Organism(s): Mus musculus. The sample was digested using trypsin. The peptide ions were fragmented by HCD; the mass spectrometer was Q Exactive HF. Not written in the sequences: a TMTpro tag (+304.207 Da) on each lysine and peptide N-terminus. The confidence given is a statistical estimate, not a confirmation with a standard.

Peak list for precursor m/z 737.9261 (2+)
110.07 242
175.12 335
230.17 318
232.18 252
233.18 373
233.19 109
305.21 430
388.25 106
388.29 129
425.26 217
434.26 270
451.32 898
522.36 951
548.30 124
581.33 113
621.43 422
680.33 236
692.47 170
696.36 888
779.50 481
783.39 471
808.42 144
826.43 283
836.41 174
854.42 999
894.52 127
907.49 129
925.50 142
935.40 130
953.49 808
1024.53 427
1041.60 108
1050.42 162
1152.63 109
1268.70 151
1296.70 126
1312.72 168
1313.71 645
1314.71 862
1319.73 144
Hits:
1. EAYDAVAK - very high, 98%
PTMs: only the fixed ones
Elemental formula: C54[13C]14H109N11[15N]4O20
Calculated monoisotopic mass: 1473.8324 Da
Backbone bonds with an ion: 5 of 7
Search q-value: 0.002
Source protein: C3H1-type domain-containing protein (Zc3h7a, Q3UBH9)
Protein positions: 141-148
Organism: Mus musculus
Observed mass: 1473.838 Da
What each peak is:
tag ion	305.21
b1	434.26
y1	451.32
y2	522.36
y3	621.43
y4	692.47
b4	783.39
a5	826.43
b5-H2O	836.41
b5	854.42
a6	925.50
b6	953.49
b7	1024.53
y7	1041.60